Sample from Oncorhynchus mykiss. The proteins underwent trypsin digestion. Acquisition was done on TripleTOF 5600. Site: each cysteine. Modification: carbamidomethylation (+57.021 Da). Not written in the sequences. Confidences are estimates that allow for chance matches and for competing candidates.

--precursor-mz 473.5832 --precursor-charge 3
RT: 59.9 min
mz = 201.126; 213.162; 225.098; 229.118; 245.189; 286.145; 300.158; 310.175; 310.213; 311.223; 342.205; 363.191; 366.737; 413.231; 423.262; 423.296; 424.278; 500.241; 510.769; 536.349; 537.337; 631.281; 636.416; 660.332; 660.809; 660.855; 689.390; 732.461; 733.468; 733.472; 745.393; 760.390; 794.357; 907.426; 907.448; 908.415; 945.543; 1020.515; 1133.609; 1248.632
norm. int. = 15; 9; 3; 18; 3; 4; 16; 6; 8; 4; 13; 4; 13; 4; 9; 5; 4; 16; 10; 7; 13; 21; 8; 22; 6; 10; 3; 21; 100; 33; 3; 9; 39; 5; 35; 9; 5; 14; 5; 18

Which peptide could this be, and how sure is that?
VADLLLYMHSKE
Assignment confidence: 99%

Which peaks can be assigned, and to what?
ion	m/z
b3+	286.145
ADL internal	300.158
DLL internal	342.205
y3+	363.191
y4+	500.241
y8++	510.769
y5+	631.281
y11++	660.332
y6+	794.357
y7+	907.426
y8+	1020.515
y9+	1133.609
y10+	1248.632

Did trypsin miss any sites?
The missed-cleavage count is 1, with no cut after K11.